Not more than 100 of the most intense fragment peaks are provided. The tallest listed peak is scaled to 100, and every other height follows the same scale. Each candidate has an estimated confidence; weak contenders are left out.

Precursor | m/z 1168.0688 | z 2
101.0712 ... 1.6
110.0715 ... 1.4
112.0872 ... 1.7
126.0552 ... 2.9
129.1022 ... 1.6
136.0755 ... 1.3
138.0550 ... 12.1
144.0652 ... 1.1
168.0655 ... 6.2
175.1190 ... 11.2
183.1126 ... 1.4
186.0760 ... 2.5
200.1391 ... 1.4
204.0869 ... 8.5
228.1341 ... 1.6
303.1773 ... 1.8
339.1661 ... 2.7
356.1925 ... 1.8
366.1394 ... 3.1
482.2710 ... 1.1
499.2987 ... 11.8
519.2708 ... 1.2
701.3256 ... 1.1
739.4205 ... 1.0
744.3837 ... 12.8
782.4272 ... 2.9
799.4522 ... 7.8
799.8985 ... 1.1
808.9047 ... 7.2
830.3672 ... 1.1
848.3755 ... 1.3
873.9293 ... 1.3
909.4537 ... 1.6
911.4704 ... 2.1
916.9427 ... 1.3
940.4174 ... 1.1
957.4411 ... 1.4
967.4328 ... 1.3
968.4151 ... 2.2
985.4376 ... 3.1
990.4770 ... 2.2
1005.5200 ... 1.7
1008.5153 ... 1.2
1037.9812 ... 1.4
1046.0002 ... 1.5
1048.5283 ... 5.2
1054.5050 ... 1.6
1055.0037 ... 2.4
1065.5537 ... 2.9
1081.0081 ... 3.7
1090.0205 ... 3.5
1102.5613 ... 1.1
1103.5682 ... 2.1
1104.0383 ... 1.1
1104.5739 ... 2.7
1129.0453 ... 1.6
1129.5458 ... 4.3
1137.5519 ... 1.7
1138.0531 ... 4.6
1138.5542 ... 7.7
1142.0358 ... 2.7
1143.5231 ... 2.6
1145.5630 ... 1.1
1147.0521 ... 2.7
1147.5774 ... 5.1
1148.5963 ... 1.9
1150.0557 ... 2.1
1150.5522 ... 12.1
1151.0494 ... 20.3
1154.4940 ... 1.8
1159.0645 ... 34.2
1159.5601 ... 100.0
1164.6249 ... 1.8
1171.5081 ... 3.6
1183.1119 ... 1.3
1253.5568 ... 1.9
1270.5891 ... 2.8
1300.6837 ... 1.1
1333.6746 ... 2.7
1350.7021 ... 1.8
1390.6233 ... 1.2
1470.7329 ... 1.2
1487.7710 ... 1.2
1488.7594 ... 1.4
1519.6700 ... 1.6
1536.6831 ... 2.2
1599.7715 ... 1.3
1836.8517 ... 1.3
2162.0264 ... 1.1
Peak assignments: y1 +R 175.1190 | y2 +Q 303.1773 | y4 +PV 499.2987 | y7 +SGR 799.4522 | y9 +HE 1065.5537 | y10 +V 1164.6249 | y11 +W 1350.7021 | y12 +H 1487.7710 | y12(2+) 744.3837 | y13(2+) +E 808.9047 | y15(2+) +SE 916.9427 | y16(2+) +F 990.4770 | y17(2+) +Q 1054.5050 | y18(2+) +V 1104.0383 | b2 +QV 228.1341 | b3 +Q 356.1925 | b7 848.3755 | b8 +H 985.4376 | b9 +W 1171.5081 | b10 +V 1270.5891 | b12 +HE 1536.6831 | b15 +SGR 1836.8517 | b18(2+) +PVQ 1081.0081 | y4-17 482.2710 | y7-17 782.4272 | y8-17 911.4704 | y9-17 1048.5283 | y11-17 1333.6746 | y12-17 1470.7329 | y13-17 1599.7715 | y13-18(2+) 799.8985 | y17-17(2+) 1046.0002 | b3-17 339.1661 | b6-18 701.3256 | b7-18 830.3672 | b8-17 968.4151 | b9-17 1154.4940 | b10-17 1253.5568 | b11-17 1390.6233 | b12-17 1519.6700 | a1 101.0712 | a2 200.1391 | a8 957.4411 | a9 1143.5231 | prec-18(2+) 1159.0645 | prec-17(2+) 1159.5601 | imm H 110.0715 | imm R-17 112.0872 | y17(2+)+i 1055.0037
Putative IDs:
- QVQFSEEHWVHESGRPVQR (0.99)
PTMs: none
Chemical formula: C102H151N33O31
Theoretical neutral mass: 2334.1254 Da
Backbone bonds with an ion: 13 of 18
Taxon: Homo sapiens
Observed mass: 2334.123 Da

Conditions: The analysed material came from Homo sapiens. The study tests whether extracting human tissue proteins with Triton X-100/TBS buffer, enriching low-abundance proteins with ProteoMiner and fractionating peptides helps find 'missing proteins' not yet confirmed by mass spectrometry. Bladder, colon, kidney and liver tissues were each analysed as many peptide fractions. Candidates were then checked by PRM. Recorded for this sample: material: kidney tissue; method: LC-MS/MS, Q Exactive HF. Enzyme: trypsin. Tandem mass spectra were obtained by HCD.